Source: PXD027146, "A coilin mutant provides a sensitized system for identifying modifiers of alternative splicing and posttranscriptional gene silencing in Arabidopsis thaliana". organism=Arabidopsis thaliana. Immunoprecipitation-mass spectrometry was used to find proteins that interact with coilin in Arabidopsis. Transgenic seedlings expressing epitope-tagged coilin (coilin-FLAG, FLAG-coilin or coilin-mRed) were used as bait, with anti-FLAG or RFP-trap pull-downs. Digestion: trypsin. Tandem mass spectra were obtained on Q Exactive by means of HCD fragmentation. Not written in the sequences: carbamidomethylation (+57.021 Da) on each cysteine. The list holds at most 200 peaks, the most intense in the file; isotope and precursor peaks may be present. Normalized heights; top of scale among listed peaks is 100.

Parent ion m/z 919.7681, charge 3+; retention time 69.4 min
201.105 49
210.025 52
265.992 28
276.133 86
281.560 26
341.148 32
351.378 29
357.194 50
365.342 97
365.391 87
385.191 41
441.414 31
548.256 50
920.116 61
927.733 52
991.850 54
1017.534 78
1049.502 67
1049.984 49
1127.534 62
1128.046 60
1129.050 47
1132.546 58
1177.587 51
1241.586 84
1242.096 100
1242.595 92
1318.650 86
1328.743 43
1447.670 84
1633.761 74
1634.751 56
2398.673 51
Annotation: 1017.534 (y9); 1318.650 (y12); 1447.670 (y13); 1633.761 (y14); 1049.502 (y18++); 1127.534 (y20++); 276.133 (b2); 1241.586 (b22++); 385.191 (int PMGV); 548.256 (int PMGVY); 1242.096 (b22++ M+1); 1242.595 (b22++ M+2); 1634.751 (y14 M+1)
Proposed sequence: FQPMGVYSTLWEADDWATRGGIEK
Assignment confidence: 0.90
Modified residues: none | Precursor mass error: -2.9 ppm | Intensity explained: 49% | Bond coverage: 8 of 23 | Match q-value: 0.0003 | Observed mass: 2756.282 Da